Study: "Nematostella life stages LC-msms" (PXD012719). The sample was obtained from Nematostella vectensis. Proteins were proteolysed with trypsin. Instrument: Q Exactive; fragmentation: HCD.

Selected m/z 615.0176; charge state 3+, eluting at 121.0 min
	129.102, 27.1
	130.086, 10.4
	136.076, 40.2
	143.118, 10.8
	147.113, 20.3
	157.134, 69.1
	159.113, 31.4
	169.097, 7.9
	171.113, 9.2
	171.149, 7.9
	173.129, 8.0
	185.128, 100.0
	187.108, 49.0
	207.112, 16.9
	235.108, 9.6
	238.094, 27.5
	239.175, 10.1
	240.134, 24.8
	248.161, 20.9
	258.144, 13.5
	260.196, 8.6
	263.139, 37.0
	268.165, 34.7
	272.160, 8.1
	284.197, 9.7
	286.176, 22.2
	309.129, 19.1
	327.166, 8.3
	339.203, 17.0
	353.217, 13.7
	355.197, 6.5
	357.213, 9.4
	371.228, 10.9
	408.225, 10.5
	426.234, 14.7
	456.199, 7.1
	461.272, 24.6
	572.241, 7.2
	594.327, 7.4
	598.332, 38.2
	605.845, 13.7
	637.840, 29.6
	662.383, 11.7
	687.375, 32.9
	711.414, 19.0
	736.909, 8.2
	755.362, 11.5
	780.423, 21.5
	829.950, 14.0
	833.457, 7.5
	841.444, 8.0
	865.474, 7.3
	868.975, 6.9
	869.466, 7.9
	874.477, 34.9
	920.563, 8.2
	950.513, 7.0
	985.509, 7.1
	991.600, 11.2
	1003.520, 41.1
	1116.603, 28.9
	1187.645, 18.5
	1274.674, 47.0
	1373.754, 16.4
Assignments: 147.11 is y1 +K, 260.20 is y2 +L, 461.27 is y4 +SN, 598.33 is y5 +H, 711.41 is y6 +L, 874.48 is y7 +Y, 1003.52 is y8 +E, 1116.60 is y9 +L, 1187.65 is y10 +A, 594.33 is y10^2+, 1274.67 is y11 +S, 637.84 is y11^2+, 1373.75 is y12 +V, 687.38 is y12^2+, 736.91 is y13^2+ +V, 780.42 is y14^2+ +S, 865.47 is y16^2+ +AV, 185.13 is b2 +IA, 284.20 is b3 +V, 371.23 is b4 +S, 129.10 is y1-H2O, 130.09 is y1-NH3, 357.21 is y3-NH3, 985.51 is y8-H2O, 353.22 is b4-H2O, 157.13 is a2, 143.12 is internal AV-CO, 159.11 is internal VS-CO, 169.10 is internal VS-H2O, 171.11 is internal AV, 187.11 is internal VS, 240.13 is internal AVS-H2O, 258.14 is internal AVS, 268.17 is internal VSV-H2O, 272.16 is internal SAL, 286.18 is internal VSV, 136.08 is Y immonium
Sequence: IAVSVVSALEYLHSNLK
Probability correct: 99%
Modifications: none
Share of listed intensity explained: 73%
Backbone bonds with an ion: 15 of 16
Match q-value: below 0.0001
Protein match: mitogen-activated protein kinase kinase (NEMVEDRAFT_v1g237148, A7SDX6)
Position in protein: 164-180
Species: Nematostella vectensis
Neutral mass: 1842.031 Da
Residues the ladder does not order: S14-N15